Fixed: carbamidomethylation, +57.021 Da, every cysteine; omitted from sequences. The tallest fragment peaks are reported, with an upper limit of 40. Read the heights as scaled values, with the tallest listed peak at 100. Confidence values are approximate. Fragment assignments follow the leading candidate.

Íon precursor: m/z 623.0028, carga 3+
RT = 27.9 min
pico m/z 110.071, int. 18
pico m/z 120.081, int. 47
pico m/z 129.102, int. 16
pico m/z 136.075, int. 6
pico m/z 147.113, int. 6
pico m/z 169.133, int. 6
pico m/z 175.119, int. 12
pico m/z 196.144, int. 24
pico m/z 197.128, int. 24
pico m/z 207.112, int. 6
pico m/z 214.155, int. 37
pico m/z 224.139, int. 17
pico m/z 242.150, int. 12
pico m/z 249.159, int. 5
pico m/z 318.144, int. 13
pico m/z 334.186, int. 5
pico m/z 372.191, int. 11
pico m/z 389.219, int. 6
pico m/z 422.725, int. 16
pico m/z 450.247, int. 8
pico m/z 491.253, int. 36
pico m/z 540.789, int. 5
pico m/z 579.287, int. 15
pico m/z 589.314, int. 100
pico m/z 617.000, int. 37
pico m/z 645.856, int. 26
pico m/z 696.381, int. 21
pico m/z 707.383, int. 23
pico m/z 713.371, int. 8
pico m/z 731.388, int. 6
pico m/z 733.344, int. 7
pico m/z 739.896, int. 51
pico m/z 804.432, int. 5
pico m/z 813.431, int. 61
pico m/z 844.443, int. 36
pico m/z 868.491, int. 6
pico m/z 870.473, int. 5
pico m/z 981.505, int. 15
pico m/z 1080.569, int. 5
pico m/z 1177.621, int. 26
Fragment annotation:
imm. H 110.071
imm. F 120.081
int PV-CO 169.133
y1 175.119
int PV 197.128
a2 214.155
b2-H2O 224.139
b2 242.150
int PVH 334.186
b3-NH3 372.191
b3 389.219
y6 2+ 422.725
y3 450.247
y7 2+ 491.253
y8 2+ 540.789
y4 579.287
y9 2+ 589.314
p-H2O 3+ 617.000
y10 2+ 645.856
y11 2+ 696.381
y5 707.383
y12-NH3 2+ 731.388
y12 2+ 739.896
y13-H2O 2+ 804.432
y13 2+ 813.431
y6 844.443
b8-H2O 868.491
y7 981.505
y8 1080.569
y9 1177.621
First choice: QLFSTLPVHHKEFQR, near certain
Elemental formula: C86H131N25O22
Monoisotopic mass: 1865.9901 Da
Neutral mass: 1865.987 Da
Order taken from the database: Q1-L2, F13-Q14

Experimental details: The sample: run type: standard. Fragmentation technique: HCD. The sample consists of synthetic peptides.